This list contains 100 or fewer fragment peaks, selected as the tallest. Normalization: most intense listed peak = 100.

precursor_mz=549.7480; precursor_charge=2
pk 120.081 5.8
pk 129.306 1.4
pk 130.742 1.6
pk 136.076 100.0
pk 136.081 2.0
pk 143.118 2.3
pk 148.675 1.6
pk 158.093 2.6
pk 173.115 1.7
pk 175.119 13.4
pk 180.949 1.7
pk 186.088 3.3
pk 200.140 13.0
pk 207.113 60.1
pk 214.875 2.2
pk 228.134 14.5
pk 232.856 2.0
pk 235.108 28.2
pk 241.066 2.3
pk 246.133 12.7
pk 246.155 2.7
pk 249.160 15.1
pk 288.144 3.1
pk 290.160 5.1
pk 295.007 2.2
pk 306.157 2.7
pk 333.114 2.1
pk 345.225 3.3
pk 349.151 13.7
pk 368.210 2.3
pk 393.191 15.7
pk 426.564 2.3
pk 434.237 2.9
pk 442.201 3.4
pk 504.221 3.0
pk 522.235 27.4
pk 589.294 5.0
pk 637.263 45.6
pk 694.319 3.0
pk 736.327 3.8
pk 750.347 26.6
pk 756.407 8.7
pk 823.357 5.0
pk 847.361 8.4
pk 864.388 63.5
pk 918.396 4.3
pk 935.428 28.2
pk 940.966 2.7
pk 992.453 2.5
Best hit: YANLDESMR
Probability: 99%
Bonds covered: 8 of 8
From protein: Citrate synthase (THSYN_12620, A0A2K8U803)
Residues: 114-122
Taxon: Candidatus Thiodictyon
Neutral mass: 1097.481 Da
Residues the ladder does not order: none
Interpreted peaks: Y immonium = 136.076, y1-NH3 = 158.093, y1 = 175.119, int(AN) = 186.088, int(NL-CO) = 200.140, a2 = 207.113, int(NL) = 228.134, b2 = 235.108, y2 = 306.157, b3 = 349.151, y3 = 393.191, y4-H2O = 504.221, y4 = 522.235, y5 = 637.263, y6 = 750.347, y7-NH3 = 847.361, y7 = 864.388, y8-NH3 = 918.396, y8 = 935.428

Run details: This one is from Candidatus Thiodictyon syntrophicum str. Cad16. Cell pellets lysed in sodium deoxycholate, sonicated, digested with iST kit; nanoLC C18 column, Q Exactive DDA, label-free quantification with MaxQuant. The sample: strain: Cad16T; genome: GCA_002813775.1; material: cells from in situ dialysis bag culture; medium: autotrophic Pfennig's medium II; setting: Lake Cadagno chemocline, in situ. Digest: trypsin. Measured on Q Exactive (HCD).